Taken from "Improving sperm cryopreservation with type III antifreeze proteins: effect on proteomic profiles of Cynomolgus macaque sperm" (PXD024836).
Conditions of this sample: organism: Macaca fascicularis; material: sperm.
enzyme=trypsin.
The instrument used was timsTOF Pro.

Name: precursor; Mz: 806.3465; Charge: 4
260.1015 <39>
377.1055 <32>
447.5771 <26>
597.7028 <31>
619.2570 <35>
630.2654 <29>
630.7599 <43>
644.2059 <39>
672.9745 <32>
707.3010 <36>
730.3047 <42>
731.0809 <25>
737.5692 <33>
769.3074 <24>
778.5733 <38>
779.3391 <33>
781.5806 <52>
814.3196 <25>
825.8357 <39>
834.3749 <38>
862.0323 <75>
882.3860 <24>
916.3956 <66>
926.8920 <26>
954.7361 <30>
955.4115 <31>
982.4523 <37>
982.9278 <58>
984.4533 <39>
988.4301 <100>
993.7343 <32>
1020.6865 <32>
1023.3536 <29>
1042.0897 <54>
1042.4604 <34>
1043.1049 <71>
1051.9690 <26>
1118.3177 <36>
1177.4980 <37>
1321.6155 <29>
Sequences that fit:
#1 VC[Carbamidomethyl]TDYSC[Carbamidomethyl]VHHSILLYDC[Carbamidomethyl]RPEESC[Carbamidomethyl]HGK: toss-up
Observed mass: 3221.357 Da
Matched peaks:
260.1015,b2
630.2654,y10++
730.3047,b12++
769.3074,y12++
781.5806,y25++++
825.8357,y13++
834.3749,b14-H2O++
882.3860,y14++
916.3956,y22+++
954.7361,y23+++
982.4523,b16++
988.4301,y24+++
1042.4604,y17-NH3++